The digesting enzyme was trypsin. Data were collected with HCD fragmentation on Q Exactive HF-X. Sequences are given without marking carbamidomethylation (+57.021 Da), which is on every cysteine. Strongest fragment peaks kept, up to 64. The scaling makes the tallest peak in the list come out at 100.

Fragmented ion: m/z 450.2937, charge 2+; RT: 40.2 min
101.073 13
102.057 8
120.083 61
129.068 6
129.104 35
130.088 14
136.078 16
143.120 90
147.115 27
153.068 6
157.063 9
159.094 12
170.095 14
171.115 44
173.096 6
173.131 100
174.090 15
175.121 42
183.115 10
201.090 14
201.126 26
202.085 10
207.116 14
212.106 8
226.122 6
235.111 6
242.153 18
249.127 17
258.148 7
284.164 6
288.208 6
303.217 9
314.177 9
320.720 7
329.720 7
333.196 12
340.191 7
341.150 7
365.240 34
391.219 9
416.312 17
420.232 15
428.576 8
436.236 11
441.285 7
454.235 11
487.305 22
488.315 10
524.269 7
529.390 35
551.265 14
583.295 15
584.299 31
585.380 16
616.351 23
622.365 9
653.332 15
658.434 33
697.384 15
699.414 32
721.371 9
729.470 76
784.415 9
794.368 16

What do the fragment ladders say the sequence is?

The precursor is at m/z 450.2937, its charge is 2+, and its neutral mass is 898.573 Da.

With water plus a proton (19.018) as the starting point, the y ladder from the C-terminus reads:
y1 175.121: +156.103 = R
y2 303.217: +128.096 = K
y4 529.390: +226.173 = maybe L/I + L/I
y5 658.434: +129.044 = E
y6 729.470: +71.036 = A
From the final y ion to the whole peptide (MH+): 170.11 = possibly A + V, or G + L/I (order not shown)

Reading from the N-terminal end, the b series starts at a proton (1.007):
b2 171.115: +170.108 = possibly A + V, or G + L/I (order not shown)
b3 242.153: +71.038 = A

From these steps alone: [170.108]AE[226.173]KR.

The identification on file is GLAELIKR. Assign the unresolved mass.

170.108 = GL (calculated 170.106)
226.173 = LI (calculated 226.168)
Peptide mass: 898.560 Da (calculated).

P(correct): 95%
Fragment matches: 175.121 [y1]; 303.217 [y2]; 529.390 [y4]; 658.434 [y5]; 329.720 [y5++]; 729.470 [y6]; 365.240 [y6++]; 171.115 [b2]; 242.153 [b3]; 143.120 [a2]; 441.285 [precursor-H2O++]; 314.177 [internal LAE]; 102.057 [immonium E]